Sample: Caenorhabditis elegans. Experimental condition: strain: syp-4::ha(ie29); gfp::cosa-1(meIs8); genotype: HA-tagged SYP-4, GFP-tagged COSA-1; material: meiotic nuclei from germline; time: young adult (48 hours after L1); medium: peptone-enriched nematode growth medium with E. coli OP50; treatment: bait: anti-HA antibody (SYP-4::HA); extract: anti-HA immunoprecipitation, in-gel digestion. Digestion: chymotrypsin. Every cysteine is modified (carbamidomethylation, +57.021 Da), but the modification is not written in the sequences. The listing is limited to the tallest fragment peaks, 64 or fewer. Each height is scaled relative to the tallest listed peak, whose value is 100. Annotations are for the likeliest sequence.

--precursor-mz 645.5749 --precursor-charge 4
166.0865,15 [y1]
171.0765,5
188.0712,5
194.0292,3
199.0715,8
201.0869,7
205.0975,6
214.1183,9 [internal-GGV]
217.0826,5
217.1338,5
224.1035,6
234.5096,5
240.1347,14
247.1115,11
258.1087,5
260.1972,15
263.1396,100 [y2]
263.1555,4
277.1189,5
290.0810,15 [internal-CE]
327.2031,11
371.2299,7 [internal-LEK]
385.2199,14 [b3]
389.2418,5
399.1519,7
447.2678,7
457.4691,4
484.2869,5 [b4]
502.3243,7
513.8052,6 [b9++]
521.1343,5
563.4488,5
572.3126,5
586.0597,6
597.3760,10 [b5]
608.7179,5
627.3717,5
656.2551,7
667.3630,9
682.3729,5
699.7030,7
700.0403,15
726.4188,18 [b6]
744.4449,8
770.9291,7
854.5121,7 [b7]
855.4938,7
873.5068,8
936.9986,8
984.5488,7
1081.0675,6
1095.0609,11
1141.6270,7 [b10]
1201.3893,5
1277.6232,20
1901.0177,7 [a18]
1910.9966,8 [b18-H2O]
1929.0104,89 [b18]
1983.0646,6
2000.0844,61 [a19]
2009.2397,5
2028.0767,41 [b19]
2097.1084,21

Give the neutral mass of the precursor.
Neutral mass = 4 × (m/z − 1.00728) = 2578.270 Da.

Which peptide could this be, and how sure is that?
RLDVLEKTADEIRSSTGGVCEPF, 99%

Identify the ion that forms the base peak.
m/z 263.1396 is assigned as y2, that is, the last 2 residues (PF), charge 1+.

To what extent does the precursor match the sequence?
Calculation gives m/z 645.5747, hence an error of +0.3 ppm.